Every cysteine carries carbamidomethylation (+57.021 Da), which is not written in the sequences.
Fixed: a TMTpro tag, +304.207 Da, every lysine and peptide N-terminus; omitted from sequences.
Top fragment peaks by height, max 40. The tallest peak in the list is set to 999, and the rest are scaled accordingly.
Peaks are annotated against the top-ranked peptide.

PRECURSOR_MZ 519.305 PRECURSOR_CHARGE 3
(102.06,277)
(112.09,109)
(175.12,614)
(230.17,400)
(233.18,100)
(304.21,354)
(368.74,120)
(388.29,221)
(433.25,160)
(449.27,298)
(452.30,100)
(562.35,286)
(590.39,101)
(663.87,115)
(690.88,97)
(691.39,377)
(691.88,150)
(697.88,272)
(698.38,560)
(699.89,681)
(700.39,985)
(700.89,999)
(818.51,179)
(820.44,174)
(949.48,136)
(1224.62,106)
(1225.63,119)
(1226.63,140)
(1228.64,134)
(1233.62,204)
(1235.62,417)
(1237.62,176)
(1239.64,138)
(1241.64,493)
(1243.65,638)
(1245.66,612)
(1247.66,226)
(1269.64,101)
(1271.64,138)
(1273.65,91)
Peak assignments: 102.06 [imm E], 112.09 [imm R-NH3], 175.12 [y1], 304.21 [y2++], 368.74 [y3++], 433.25 [y4++], 449.27 [b2], 562.35 [b3], 590.39 [y2-NH3], 691.39 [b4], 820.44 [b5], 949.48 [b6]
First choice: GSLEEEKR - very high, 99%
Modified residues: only the fixed ones
Elemental formula: C54[13C]14H116N14[15N]4O22
Monoisotopic mass: 1554.8863 Da
Explained intensity: 26%
Bond coverage: 6 of 7
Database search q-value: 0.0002
Organism: Homo sapiens

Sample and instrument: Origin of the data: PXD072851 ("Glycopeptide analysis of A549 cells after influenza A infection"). Recorded for this sample: organism: Homo sapiens; influenza A virus; strain: A549; material: cells; fraction: F14. The proteins had been digested by trypsin. The technique used to fragment the peptides was HCD.